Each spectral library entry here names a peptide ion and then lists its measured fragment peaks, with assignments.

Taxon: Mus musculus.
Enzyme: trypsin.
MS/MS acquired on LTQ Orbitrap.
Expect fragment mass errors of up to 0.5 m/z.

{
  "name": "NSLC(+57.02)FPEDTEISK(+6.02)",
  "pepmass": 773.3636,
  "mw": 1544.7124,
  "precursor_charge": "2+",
  "masses": [315.25, 343.24, 457.29, 458.21, 475.36, 513.32, 531.25, 541.72, 587.19, 604.40, 605.43, 607.32, 616.36, 622.38, 625.64, 626.60, 672.14, 673.00, 698.48, 708.09, 713.87, 715.80, 719.87, 720.89, 729.52, 730.52, 737.42, 738.35, 749.76, 753.92, 754.72, 755.60, 756.48, 759.52, 761.44, 763.71, 764.50, 787.33, 788.01, 827.31, 844.03, 893.38, 902.57, 919.88, 922.47, 923.86, 924.60, 958.39, 986.38, 987.16, 987.80, 988.65, 1004.64, 1070.60, 1071.60, 1079.08, 1079.80, 1080.56, 1214.71, 1230.55, 1231.68, 1288.71, 1306.57, 1344.61],
  "heights": [101, 36, 42, 37, 77, 53, 49, 32, 40, 82, 77, 46, 51, 123, 55, 43, 46, 240, 32, 62, 62, 76, 70, 48, 102, 126, 54, 54, 57, 42, 68, 331, 216, 96, 39, 130, 139, 58, 35, 41, 49, 67, 35, 35, 39, 164, 1000, 55, 210, 82, 73, 51, 76, 143, 700, 180, 83, 34, 66, 68, 541, 34, 85, 58],
  "ion": ["b3", "", "b4-H2O", "", "b4", "", "", "", "", "b5-H2O", "", "", "y10++", "b5", "", "", "", "y11++", "y6", "", "", "", "", "", "", "", "", "", "", "", "", "", "", "", "", "", "precursor-H2O++", "", "", "", "", "", "", "", "", "", "y8", "", "", "", "", "", "", "", "y9", "", "", "", "y10-NH3", "", "y10", "b11-H2O", "b11", ""]
}
Chance of being right: 99%

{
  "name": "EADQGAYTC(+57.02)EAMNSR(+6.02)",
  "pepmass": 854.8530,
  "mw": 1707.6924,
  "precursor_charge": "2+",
  "masses": [268.23, 272.29, 297.24, 315.27, 382.38, 402.28, 426.36, 443.99, 482.38, 483.29, 513.33, 536.11, 546.35, 554.38, 572.29, 584.51, 589.91, 611.65, 636.26, 688.61, 693.02, 697.40, 705.66, 707.32, 713.50, 717.20, 725.49, 735.54, 755.01, 761.30, 761.91, 781.44, 798.36, 800.44, 811.47, 812.45, 818.42, 828.74, 836.72, 837.61, 838.61, 845.78, 873.56, 886.62, 957.62, 974.48, 996.61, 1005.00, 1032.74, 1107.39, 1109.23, 1119.66, 1125.63, 1137.12, 1137.74, 1178.61, 1196.59, 1208.52, 1265.04, 1265.78, 1280.67, 1291.80, 1441.53, 1510.59],
  "heights": [56, 61, 65, 45, 274, 136, 109, 53, 60, 60, 288, 57, 47, 386, 111, 274, 71, 49, 75, 118, 59, 249, 45, 86, 58, 96, 54, 152, 363, 83, 82, 63, 60, 202, 339, 165, 116, 151, 661, 609, 404, 294, 381, 53, 59, 1000, 50, 70, 44, 71, 49, 103, 61, 85, 650, 117, 109, 136, 141, 378, 54, 69, 49, 63],
  "ion": ["y2", "", "", "", "y3", "", "b4-H2O", "", "", "", "y4", "", "", "b6-H2O", "b6", "y5", "", "", "", "y12-H2O++", "", "y12++", "", "", "y6", "", "", "b7", "y13++", "", "", "", "", "", "", "", "b8-H2O", "", "b8", "", "", "precursor-H2O++", "y7", "", "y8-NH3", "y8", "b9", "", "", "b10-H2O", "", "y9-H2O", "b10", "", "y9", "b11-H2O", "b11", "y10", "", "y11", "", "", "b13", "b14-H2O"]
}
Chance of being right: 99%

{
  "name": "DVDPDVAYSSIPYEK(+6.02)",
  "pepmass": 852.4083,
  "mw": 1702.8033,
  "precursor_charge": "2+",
  "masses": [322.88, 340.11, 359.25, 377.31, 381.64, 398.17, 405.43, 450.28, 481.29, 494.26, 505.89, 510.74, 521.48, 529.12, 542.39, 544.55, 568.31, 573.16, 580.26, 581.59, 586.27, 601.22, 617.61, 633.37, 638.66, 641.37, 654.83, 680.85, 681.64, 682.34, 688.10, 693.65, 694.86, 699.46, 712.40, 736.35, 737.22, 745.49, 751.60, 791.68, 795.57, 808.50, 809.53, 821.71, 829.53, 834.44, 835.63, 838.41, 839.88, 843.04, 844.10, 875.59, 992.66, 1046.56, 1063.82, 1066.59, 1126.43, 1144.60, 1162.64, 1259.81, 1278.02, 1362.03, 1374.37, 1490.09],
  "heights": [52, 45, 58, 52, 57, 59, 48, 55, 46, 62, 38, 101, 43, 38, 373, 44, 42, 38, 59, 68, 65, 53, 58, 49, 77, 151, 66, 54, 67, 62, 90, 146, 178, 65, 40, 132, 46, 73, 54, 78, 37, 1000, 707, 44, 92, 958, 858, 45, 48, 56, 121, 39, 123, 49, 135, 74, 52, 229, 219, 42, 36, 50, 91, 51],
  "ion": ["", "", "", "", "", "", "", "", "", "", "", "", "", "", "y4", "", "", "", "", "", "", "", "", "", "", "b6", "", "", "", "", "y12++", "", "", "", "b7", "y13-H2O++", "", "y13++", "", "", "", "", "", "", "y7", "", "", "", "", "", "", "b8", "y8", "y9-NH3", "y9", "", "", "b11-H2O", "y10 or b11", "", "", "", "", ""]
}
Chance of being right: 99%

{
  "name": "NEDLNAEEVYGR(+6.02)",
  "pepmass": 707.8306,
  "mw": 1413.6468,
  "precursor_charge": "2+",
  "masses": [226.04, 237.68, 238.30, 244.15, 324.27, 329.10, 341.19, 359.11, 365.40, 396.25, 401.28, 427.16, 472.23, 500.47, 521.00, 538.64, 568.53, 585.62, 586.49, 622.52, 623.63, 629.48, 639.75, 640.47, 657.44, 664.55, 672.68, 676.45, 685.53, 689.20, 690.35, 691.30, 692.36, 698.24, 699.14, 752.66, 758.10, 758.71, 769.39, 773.70, 786.27, 811.34, 828.57, 829.70, 881.65, 898.48, 900.70, 915.37, 943.10, 943.74, 996.51, 997.44, 1014.54, 1040.52, 1041.64, 1056.47, 1154.50, 1159.64, 1160.60, 1169.87, 1171.01, 1171.76, 1177.52, 1310.81],
  "heights": [109, 100, 172, 271, 83, 87, 89, 368, 80, 77, 1000, 83, 272, 503, 140, 113, 81, 84, 274, 87, 105, 414, 154, 209, 338, 396, 81, 99, 148, 521, 887, 240, 92, 788, 663, 79, 251, 804, 190, 115, 106, 118, 102, 868, 115, 348, 226, 205, 604, 752, 108, 256, 612, 208, 135, 334, 89, 147, 297, 95, 210, 826, 643, 90],
  "ion": ["b2-H2O", "", "y2", "b2", "", "", "b3-H2O", "b3", "", "", "y3", "", "b4", "y4", "", "", "b5-H2O", "", "b5 or y10++", "", "", "y5", "", "b6-NH3", "b6", "", "", "", "", "", "", "", "", "", "", "", "", "y6", "b7-NH3", "", "b7", "", "", "y7", "", "", "", "b8", "", "y8", "b9-H2O", "b9-NH3", "b9", "", "", "y9", "", "b10-H2O", "b10-NH3", "", "", "y10", "b10", ""]
}
Chance of being right: 99%

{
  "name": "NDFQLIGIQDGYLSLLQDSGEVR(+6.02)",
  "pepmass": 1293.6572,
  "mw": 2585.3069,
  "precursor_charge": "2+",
  "masses": [553.35, 617.49, 618.42, 668.34, 731.34, 778.53, 779.52, 788.53, 796.53, 883.58, 884.39, 901.52, 909.45, 910.47, 1022.57, 1105.63, 1109.07, 1109.70, 1110.57, 1144.41, 1176.15, 1179.14, 1221.83, 1222.80, 1250.69, 1275.52, 1276.54, 1346.68, 1347.59, 1364.46, 1385.70, 1442.81, 1443.90, 1459.78, 1460.86, 1477.59, 1478.73, 1546.87, 1547.70, 1557.83, 1558.69, 1564.57, 1642.04, 1659.83, 1660.93, 1667.93, 1668.85, 1669.82, 1677.88, 1685.34, 1685.98, 1687.09, 1772.78, 1773.88, 1790.95, 1798.85, 1837.83, 1855.44, 1856.08, 1857.06, 1918.94, 1919.99, 1969.07, 1970.30],
  "heights": [200, 48, 128, 164, 176, 89, 58, 47, 257, 49, 104, 169, 522, 52, 215, 89, 80, 627, 134, 149, 156, 105, 57, 353, 223, 84, 272, 62, 47, 67, 88, 458, 74, 76, 63, 268, 59, 65, 48, 231, 56, 52, 59, 154, 53, 74, 221, 51, 155, 110, 395, 86, 47, 49, 185, 120, 63, 189, 1000, 378, 115, 76, 191, 56],
  "ion": ["y5", "", "b5", "y6", "b6", "", "", "b7", "y7", "b8-H2O", "b8-NH3", "b8", "y8", "y8 isotope", "y9", "y20++", "", "y10", "y10 isotope", "", "", "y21++", "", "y11", "", "", "", "b12-H2O", "", "", "y12", "y13", "y13 isotope", "b13-H2O", "", "", "", "b14-H2O", "", "y14", "y14 isotope", "", "", "b15-H2O", "", "y15-H2O", "y15-NH3", "y15-NH3 isotope", "b15", "", "y15", "y15 isotope", "", "", "b16", "y16", "", "", "y17", "y17 isotope", "b17", "b17 isotope", "y18", ""]
}
Chance of being right: 99%

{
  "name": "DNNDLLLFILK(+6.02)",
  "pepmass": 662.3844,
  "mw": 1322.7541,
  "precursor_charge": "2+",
  "masses": [213.16, 251.28, 269.76, 379.39, 425.28, 430.81, 457.66, 459.11, 491.08, 523.76, 524.75, 525.84, 526.54, 538.23, 547.39, 555.10, 558.70, 572.20, 590.42, 604.97, 608.46, 614.65, 618.26, 619.39, 624.60, 634.49, 639.53, 640.52, 642.60, 643.68, 644.47, 645.65, 647.07, 647.76, 651.20, 653.32, 668.35, 694.15, 751.64, 752.71, 763.44, 764.62, 780.35, 781.61, 798.39, 828.53, 831.48, 843.64, 850.38, 865.67, 874.45, 888.64, 910.62, 911.82, 928.41, 945.07, 980.78, 1005.60, 1041.73, 1058.51, 1094.59, 1141.74, 1154.53, 1171.71],
  "heights": [111, 123, 125, 180, 104, 99, 115, 201, 303, 135, 119, 166, 451, 184, 152, 316, 168, 434, 163, 102, 107, 245, 102, 134, 209, 138, 965, 171, 152, 149, 784, 363, 227, 149, 306, 1000, 100, 106, 130, 581, 122, 146, 219, 255, 445, 119, 148, 192, 115, 508, 125, 96, 119, 103, 259, 309, 521, 158, 131, 176, 357, 107, 455, 219],
  "ion": ["b2-NH3", "", "", "y3", "", "", "", "b4", "y8++", "", "", "", "y4", "", "", "", "", "b5", "", "y10++", "", "", "", "", "", "", "y5", "y5 isotope", "", "", "", "", "", "", "", "precursor-H2O++", "b6-NH3", "", "", "y6", "", "", "b7-H2O", "", "b7", "", "", "", "", "y7", "", "", "", "", "b8-NH3", "", "y8", "", "", "b9", "y9", "", "", "b10"]
}
Chance of being right: 99%